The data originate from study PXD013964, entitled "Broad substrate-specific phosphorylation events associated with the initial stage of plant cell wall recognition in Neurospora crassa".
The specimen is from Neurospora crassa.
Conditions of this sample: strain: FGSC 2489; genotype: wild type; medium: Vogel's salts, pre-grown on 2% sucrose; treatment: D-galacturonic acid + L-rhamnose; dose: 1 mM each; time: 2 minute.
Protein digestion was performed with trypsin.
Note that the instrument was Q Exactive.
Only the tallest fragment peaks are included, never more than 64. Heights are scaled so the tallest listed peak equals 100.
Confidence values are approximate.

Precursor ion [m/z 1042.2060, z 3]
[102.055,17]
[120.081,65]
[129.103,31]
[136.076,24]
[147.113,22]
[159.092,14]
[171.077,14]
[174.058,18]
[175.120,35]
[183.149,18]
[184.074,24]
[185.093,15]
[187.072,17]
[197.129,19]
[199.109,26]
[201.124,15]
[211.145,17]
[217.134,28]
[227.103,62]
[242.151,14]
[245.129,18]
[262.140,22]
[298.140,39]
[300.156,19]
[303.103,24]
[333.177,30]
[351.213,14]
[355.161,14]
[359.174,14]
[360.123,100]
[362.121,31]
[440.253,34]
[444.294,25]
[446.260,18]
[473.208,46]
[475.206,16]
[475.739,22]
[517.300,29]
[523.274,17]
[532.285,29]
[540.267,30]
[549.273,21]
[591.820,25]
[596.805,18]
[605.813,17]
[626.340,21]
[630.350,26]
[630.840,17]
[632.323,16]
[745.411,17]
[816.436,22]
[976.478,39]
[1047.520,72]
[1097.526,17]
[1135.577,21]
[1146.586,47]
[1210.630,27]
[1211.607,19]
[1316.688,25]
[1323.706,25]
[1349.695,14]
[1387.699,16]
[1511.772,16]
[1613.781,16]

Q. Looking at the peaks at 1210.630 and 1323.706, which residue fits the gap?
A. A residue mass of 113.084, that of leucine or isoleucine (L/I), matches the observed gap of 113.076.

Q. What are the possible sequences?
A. FPPRQPASESLLTSPEAGLVAC[Carbamidomethyl]ALDALADK, very strong, 99%

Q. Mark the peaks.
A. 102.055 [E immonium] | 120.081 [F immonium] | 129.103 [y1-18] | 147.113 [y1] | 185.093 [internal-SP] | 187.072 [internal-DA] | 199.109 [internal-PE-28] | 201.124 [internal-SL] | 217.134 [a2] | 227.103 [internal-PE] | 242.151 [internal-AGL] | 245.129 [b2] | 262.140 [y2] | 298.140 [internal-PEA] | 300.156 [internal-ALD] | 333.177 [y3] | 351.213 [internal-PPR] | 355.161 [internal-PEAG] | 446.260 [y4] | 517.300 [y5] | 540.267 [b10-18^2] | 549.273 [b10^2] | 596.805 [b11-18^2] | 605.813 [b11^2] | 626.340 [b5] | 632.323 [y6] | 745.411 [y7] | 816.436 [y8] | 976.478 [y9] | 1047.520 [y10] | 1097.526 [b10] | 1146.586 [y11] | 1210.630 [b11] | 1316.688 [y13] | 1323.706 [b12] | 1511.772 [b14]